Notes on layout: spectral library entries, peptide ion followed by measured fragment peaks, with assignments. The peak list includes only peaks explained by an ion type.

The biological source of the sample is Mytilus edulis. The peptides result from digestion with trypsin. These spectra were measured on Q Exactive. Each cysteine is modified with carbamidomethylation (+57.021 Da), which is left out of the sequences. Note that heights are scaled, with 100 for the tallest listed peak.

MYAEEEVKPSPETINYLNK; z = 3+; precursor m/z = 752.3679
261.16: 14.8 y2, 267.12: 100.0 a2, 295.11: 21.4 b2, 330.13: 7.6 int(AEE), 366.15: 13.0 b3, 374.24: 6.7 y3
388.13: 7.2 int(EEE), 391.20: 8.4 int(INY), 459.17: 15.2 int(AEEE), 546.29: 8.3 y9 2+, 651.34: 16.5 y5, 702.37: 10.2 y12 2+
865.47: 9.5 y7, 980.99: 7.3 y17 2+, 1091.57: 19.1 y9, 1178.60: 8.7 y10, 1258.62: 9.3 y11-NH3, 1275.65: 60.5 y11
1403.75: 9.9 y12
Confidence in the match: 0.99

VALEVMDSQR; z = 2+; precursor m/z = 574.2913
84.04: 7.4 immonium E-H2O, 86.10: 100.0 immonium L/I, 102.05: 3.2 immonium E, 104.05: 10.1 immonium M, 143.12: 33.9 a2, 157.13: 10.3 int(AL-CO)
158.09: 3.4 y1-NH3, 171.11: 47.8 b2, 175.12: 22.9 y1, 185.13: 8.2 int(AL), 201.12: 3.1 int(EV-CO), 215.14: 19.2 int(LE-CO)
216.10: 3.1 int(SQ), 229.12: 3.4 int(EV), 243.13: 23.4 int(LE), 247.07: 2.4 int(MD), 284.20: 12.5 b3, 314.17: 7.5 int(ALE)
318.64: 2.4 y5 2+, 342.20: 3.7 int(LEV), 390.21: 42.7 y3, 413.24: 8.2 b4, 505.23: 25.3 y4, 636.28: 55.7 y5
735.34: 70.0 y6, 846.37: 7.1 y7-H2O, 864.38: 66.2 y7, 977.47: 36.7 y8, 1048.51: 18.5 y9
Confidence in the match: 0.99